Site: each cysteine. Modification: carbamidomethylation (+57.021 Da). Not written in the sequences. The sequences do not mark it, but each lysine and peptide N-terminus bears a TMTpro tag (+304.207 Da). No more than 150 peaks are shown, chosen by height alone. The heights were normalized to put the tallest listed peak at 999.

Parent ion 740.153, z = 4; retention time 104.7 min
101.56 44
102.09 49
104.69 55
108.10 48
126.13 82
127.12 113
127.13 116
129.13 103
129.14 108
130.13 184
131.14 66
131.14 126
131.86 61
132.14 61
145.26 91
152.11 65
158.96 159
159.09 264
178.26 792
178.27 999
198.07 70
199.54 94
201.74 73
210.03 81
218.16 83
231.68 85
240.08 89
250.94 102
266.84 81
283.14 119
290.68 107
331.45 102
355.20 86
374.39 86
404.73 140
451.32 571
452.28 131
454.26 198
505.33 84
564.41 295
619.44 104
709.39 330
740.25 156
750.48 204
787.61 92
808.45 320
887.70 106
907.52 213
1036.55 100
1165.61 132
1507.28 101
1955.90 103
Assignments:
126.13	tag reporter
127.12	tag reporter
127.13	tag reporter
129.13	tag reporter
129.14	tag reporter
130.13	tag reporter
131.14	tag reporter
131.14	tag reporter
132.14	tag reporter
159.09	imm W
283.14	internal-PNA
451.32	y1
452.28	b1
564.41	y2
709.39	b3
750.48	y3
808.45	b4
907.52	b5
1036.55	b6
1165.61	b7
Suggested sequence: FQEVVEETPNALSQTTEWLK, very likely
Theoretical neutral mass: 2956.5679 Da; Share of listed intensity explained: 44%; Cleavages seen: 9 of 19; Protein match: T-complex protein 11-like protein 2 (Tcp11l2, Q8K1H7); Organism: Mus musculus; Neutral mass: 2956.583 Da; Residues the ladder does not order: Q2-E3, T8-E17

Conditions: Sample origin: Mus musculus. Experimental condition: material: heart. The sample was digested using trypsin. Mass spectrometer Orbitrap Fusion Lumos, fragmentation HCD.